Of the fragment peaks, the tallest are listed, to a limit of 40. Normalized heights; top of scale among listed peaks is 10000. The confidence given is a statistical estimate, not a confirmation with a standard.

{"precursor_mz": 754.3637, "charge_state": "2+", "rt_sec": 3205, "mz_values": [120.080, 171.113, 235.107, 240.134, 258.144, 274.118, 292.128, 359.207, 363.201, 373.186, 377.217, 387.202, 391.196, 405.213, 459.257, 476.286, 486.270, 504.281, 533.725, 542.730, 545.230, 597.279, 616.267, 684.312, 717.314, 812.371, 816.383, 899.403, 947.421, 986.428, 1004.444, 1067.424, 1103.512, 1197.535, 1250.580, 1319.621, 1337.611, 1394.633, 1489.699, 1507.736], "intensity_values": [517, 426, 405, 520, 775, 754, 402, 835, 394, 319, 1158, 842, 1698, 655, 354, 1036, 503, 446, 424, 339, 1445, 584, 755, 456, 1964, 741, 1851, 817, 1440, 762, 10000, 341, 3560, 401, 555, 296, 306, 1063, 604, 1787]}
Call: IGSFVGMVTAHSQSS - almost certain
PTMs: none; Calculated monoisotopic mass: 1506.7137 Da; Bond coverage: 10 of 14; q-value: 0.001; Source protein: Protocadherin Fat 1 (FAT1, Q14517); Location: 1682-1696; Species: Homo sapiens; Measured neutral mass: 1506.713 Da; Order not fixed by the main ion series: H11-S15
Interpreted peaks: 545.230 = y5 | 616.267 = y6 | 717.314 = y7 | 816.383 = y8 | 947.421 = y9 | 1004.444 = y10 | 1103.512 = y11 | 1250.580 = y12 | 1337.611 = y13 | 1394.633 = y14 | 171.113 = b2 | 258.144 = b3 | 405.213 = b4 | 504.281 = b5 | 986.428 = y10-H2O | 240.134 = b3-H2O | 387.202 = b4-H2O | 486.270 = b5-H2O | 377.217 = a4 | 476.286 = a5 | 235.107 = int. SF | 274.118 = int. GSF-H2O | 292.128 = int. GSF | 391.196 = int. GSFV | 120.080 = F immonium

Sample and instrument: Sample from Homo sapiens. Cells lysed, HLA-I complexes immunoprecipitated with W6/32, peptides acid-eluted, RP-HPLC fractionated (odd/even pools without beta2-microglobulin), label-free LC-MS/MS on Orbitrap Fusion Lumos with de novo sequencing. The sample: strain: C8166; material: T cell line cells; treatment: uninfected; extract: HLA class I-bound peptides (W6/32 immunoprecipitation). The peptides under study were measured in the absence of a protease digestion step. The experiment used Orbitrap Fusion Lumos as its mass spectrometer.